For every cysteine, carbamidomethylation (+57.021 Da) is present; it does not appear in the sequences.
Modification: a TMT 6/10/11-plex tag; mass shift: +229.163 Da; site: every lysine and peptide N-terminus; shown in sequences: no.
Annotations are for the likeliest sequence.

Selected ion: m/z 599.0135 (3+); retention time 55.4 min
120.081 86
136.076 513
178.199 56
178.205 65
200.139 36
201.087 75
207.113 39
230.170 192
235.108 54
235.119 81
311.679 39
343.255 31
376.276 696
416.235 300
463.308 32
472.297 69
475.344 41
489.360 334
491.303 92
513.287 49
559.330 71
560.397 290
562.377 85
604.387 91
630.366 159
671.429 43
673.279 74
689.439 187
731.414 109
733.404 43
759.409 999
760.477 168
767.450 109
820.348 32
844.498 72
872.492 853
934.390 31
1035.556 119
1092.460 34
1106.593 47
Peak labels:
  376.28 y1
  489.36 y2
  560.40 y3
  689.44 y4
  760.48 y5
  343.26 b1
  472.30 b2
  559.33 b3
  630.37 b4
  759.41 b5
  872.49 b6
  1035.56 b7
  1106.59 b8
  671.43 y4-H2O
  731.41 a5
  844.50 a6
  201.09 internal-AE
  207.11 internal-YA-CO
  235.11 internal-YA
  136.08 immonium Y
  230.17 cleaved tag
Interpretation: LESAELYAEAIK (confident, 99%)
Molecular formula: C76[13C]8H137N15[15N]2O25 | Explained intensity: 79% | Bonds covered: 11 of 11 | From protein: Large ribosomal subunit protein mL40 (Mrpl40, Q9Z2Q5) | Organism: Mus musculus | Observed mass: 1794.019 Da | Residues the ladder does not order: none

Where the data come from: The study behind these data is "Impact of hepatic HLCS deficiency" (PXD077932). Material from Mus musculus was analysed. Conditions of this sample: run type: fraction series; material: liver; genotype: Hlcs floxed; time: 24 h fasted; tmt mix: eGFP-injected control and iCre-injected Hlcs liver knockout; fraction: 2. Protein cleavage by trypsin. Fragmentation: HCD; instrument: Orbitrap Fusion Lumos.